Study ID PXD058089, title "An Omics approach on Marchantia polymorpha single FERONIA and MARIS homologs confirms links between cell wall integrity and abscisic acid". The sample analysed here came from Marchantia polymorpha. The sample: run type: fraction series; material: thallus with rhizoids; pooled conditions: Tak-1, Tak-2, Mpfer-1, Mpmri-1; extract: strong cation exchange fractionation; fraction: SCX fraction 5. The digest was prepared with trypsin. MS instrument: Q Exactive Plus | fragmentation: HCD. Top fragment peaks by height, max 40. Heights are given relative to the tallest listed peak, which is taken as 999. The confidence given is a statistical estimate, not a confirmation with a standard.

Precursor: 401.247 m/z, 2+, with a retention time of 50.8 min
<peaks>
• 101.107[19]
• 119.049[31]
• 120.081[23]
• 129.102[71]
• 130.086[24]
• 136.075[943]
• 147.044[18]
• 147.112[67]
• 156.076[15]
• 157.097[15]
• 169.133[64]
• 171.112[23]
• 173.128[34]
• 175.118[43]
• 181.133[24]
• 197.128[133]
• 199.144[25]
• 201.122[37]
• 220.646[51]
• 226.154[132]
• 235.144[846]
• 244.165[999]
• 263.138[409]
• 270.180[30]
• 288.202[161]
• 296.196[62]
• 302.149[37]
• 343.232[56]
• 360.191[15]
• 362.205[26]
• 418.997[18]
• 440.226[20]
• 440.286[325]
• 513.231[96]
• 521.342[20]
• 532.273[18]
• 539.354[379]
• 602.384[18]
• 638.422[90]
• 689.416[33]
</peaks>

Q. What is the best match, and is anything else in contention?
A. YVVPVPK
Certainty: 99%
Other possibilities: none

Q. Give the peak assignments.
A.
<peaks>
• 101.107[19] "immonium K"
• 119.049[31] "unassigned"
• 120.081[23] "unassigned"
• 129.102[71] "y1-H2O"
• 130.086[24] "y1-NH3"
• 136.075[943] "immonium Y"
• 147.044[18] "unassigned"
• 147.112[67] "y1"
• 156.076[15] "unassigned"
• 157.097[15] "unassigned"
• 169.133[64] "int. VP-CO"
• 171.112[23] "unassigned"
• 173.128[34] "unassigned"
• 175.118[43] "unassigned"
• 181.133[24] "unassigned"
• 197.128[133] "int. VP"
• 199.144[25] "int. VV"
• 201.122[37] "unassigned"
• 220.646[51] "y4 2+"
• 226.154[132] "y2-H2O"
• 235.144[846] "a2"
• 244.165[999] "y2"
• 263.138[409] "b2"
• 270.180[30] "y5 2+"
• 288.202[161] "unassigned"
• 296.196[62] "int. VVP"
• 302.149[37] "unassigned"
• 343.232[56] "y3"
• 360.191[15] "unassigned"
• 362.205[26] "b3"
• 418.997[18] "unassigned"
• 440.226[20] "unassigned"
• 440.286[325] "y4"
• 513.231[96] "unassigned"
• 521.342[20] "unassigned"
• 532.273[18] "unassigned"
• 539.354[379] "y5"
• 602.384[18] "unassigned"
• 638.422[90] "y6"
• 689.416[33] "unassigned"
</peaks>

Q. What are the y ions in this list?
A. y1, y2, y3, y4, y5 and y6.

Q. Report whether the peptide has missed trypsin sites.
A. Missed sites: 0.